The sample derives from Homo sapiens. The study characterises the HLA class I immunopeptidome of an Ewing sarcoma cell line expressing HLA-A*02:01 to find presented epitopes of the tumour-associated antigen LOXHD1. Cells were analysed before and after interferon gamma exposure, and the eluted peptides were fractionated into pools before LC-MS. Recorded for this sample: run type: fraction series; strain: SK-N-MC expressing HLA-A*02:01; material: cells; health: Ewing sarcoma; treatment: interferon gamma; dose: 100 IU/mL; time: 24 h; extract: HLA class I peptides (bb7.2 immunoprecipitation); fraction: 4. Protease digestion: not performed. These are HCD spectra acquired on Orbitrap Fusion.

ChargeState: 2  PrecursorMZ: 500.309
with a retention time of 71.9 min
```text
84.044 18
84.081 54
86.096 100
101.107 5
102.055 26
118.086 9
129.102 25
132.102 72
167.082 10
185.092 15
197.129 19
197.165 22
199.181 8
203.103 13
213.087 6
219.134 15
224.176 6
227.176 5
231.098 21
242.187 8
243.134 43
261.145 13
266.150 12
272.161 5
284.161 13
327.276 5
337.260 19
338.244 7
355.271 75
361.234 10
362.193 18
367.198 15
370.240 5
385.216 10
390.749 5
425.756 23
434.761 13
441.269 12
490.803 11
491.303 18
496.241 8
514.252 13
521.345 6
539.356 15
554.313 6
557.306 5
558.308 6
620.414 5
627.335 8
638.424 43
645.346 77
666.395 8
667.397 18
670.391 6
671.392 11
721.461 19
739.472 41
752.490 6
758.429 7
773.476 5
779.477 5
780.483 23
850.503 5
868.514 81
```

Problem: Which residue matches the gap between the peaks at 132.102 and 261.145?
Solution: The step is 129.043; glutamate (E) has residue mass 129.043 and matches it.

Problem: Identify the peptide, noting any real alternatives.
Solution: KLLPSVTEL [very strong]

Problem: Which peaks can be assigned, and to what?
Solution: 132.102 (y1), 261.145 (y2), 362.193 (y3), 645.346 (y6), 758.429 (y7), 242.187 (b2), 355.271 (b3), 539.356 (b5), 638.424 (b6), 739.472 (b7), 370.240 (b7++), 868.514 (b8), 434.761 (b8++), 243.134 (y2-H2O), 627.335 (y6-H2O), 224.176 (b2-H2O), 337.260 (b3-H2O), 338.244 (b3-NH3), 521.345 (b5-H2O), 620.414 (b6-H2O), 721.461 (b7-H2O), 361.234 (b7-H2O++), 850.503 (b8-H2O), 425.756 (b8-H2O++), 101.107 (a1), 327.276 (a3), 491.303 (parent-H2O++), 167.082 (internal PS-H2O), 185.092 (internal PS), 199.181 (internal LL-CO), 203.103 (internal TE-CO), 213.087 (internal TE-H2O), 227.176 (internal LL), 231.098 (internal TE), 266.150 (internal PSV-H2O), 284.161 (internal PSV), 514.252 (internal PSVTE), 84.044 (imm(E-H2O)), 84.081 (imm(K-NH3)), 86.096 (imm(L/I)), 102.055 (imm(E))

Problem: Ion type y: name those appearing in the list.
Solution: y1, y2, y3, y6 and y7.

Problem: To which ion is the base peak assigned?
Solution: The m/z 86.096 peak is imm(L/I), meaning the immonium ion of leucine or isoleucine.

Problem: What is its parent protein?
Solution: Transcription initiation factor TFIID subunit 1-like (TAF1L, Q8IZX4), residues 241 to 249 (other genes whose proteins hold it: 1).

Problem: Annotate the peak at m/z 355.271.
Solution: The peak at m/z 355.271 comes from b3, that is, the first 3 residues (KLL), charge 1+.